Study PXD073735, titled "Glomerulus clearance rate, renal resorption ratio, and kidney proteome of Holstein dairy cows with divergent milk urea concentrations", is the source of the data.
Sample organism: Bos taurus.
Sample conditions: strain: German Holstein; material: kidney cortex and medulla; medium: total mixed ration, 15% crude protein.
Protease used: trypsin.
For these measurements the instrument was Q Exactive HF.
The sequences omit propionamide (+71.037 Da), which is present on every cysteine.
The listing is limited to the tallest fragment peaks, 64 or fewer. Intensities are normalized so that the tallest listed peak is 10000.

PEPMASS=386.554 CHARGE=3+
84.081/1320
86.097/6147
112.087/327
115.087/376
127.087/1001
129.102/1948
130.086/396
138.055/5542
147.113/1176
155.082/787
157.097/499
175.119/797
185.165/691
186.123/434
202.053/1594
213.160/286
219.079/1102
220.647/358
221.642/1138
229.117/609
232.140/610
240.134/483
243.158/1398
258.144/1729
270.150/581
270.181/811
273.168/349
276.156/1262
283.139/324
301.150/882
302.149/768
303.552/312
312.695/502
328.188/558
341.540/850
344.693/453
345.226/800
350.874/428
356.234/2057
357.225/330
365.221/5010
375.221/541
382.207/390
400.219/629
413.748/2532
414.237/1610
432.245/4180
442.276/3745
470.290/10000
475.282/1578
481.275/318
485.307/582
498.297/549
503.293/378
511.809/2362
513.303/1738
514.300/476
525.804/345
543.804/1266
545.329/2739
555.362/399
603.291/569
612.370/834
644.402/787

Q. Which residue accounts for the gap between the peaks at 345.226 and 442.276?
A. Between the peaks lies a gap of 97.050, matching proline (P), for which the residue mass is 97.053.

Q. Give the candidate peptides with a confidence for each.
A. AM(+15.99)LDRIPLGR (very high, 99%)

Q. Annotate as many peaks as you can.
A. immonium L/I at 86.097, immonium R-17 at 112.087, b2-64 at 155.082, y1 at 175.119, b2 at 219.079, y4^2+ at 221.642, y2 at 232.140, b5^2+ at 302.149, y3 at 345.226, y6^2+ at 356.234, precursor-64^3+ at 365.221, y7^2+ at 413.748, y4 at 442.276, y8^2+ at 470.290, y9-64^2+ at 511.809, y9^2+ at 543.804, y5 at 555.362, b5 at 603.291
Probable co-eluting peptide: GKDIVVLGVEK, 3+, precursor 386.24. Ions: y1 at 147.113, b2 at 186.123, y2 at 276.156, b3 at 301.150, y3 at 375.221, b4 at 414.237, y4 at 432.245, b5 at 513.303, y5 at 545.329, b6 at 612.370